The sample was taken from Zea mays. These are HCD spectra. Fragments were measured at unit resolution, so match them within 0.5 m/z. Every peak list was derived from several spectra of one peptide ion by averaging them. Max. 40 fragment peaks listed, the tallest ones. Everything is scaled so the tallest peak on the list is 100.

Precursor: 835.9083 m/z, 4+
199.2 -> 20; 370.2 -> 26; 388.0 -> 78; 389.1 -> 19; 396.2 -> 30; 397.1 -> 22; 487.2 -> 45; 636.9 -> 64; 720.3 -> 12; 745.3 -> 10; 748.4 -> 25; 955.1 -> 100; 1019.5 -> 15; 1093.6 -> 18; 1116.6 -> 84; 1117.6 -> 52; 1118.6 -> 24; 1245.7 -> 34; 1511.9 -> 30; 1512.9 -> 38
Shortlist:
1) (ac)-TEDVQM(ox)NDSEPQPAASAPAVGAPALSTLHHLK: 0.90
Mods: acetylation on the N-terminus and oxidation on M6 | Elemental formula: C142H226N40O51S | Monoisotopic mass: 3339.6041 Da | Stretches of unproven order: T1-D3, Q5-Q12, P13-A17, P18-A22, A24-S26, T27-H29, H30-K32
Annotated peaks:
199.2 -> 20 "y3^2"; 370.2 -> 26 "b3-H2O"; 388.0 -> 78 "b3"; 389.1 -> 19 "b3 isotope"; 396.2 -> 30 "?"; 397.1 -> 22 "?"; 487.2 -> 45 "b4"; 636.9 -> 64 "y20^3"; 720.3 -> 12 "?"; 745.3 -> 10 "b6-NH3"; 748.4 -> 25 "y6"; 955.1 -> 100 "y20^2"; 1019.5 -> 15 "y9"; 1093.6 -> 18 "?"; 1116.6 -> 84 "y10"; 1117.6 -> 52 "y10 isotope"; 1118.6 -> 24 "?"; 1245.7 -> 34 "?"; 1511.9 -> 30 "y15"; 1512.9 -> 38 "?"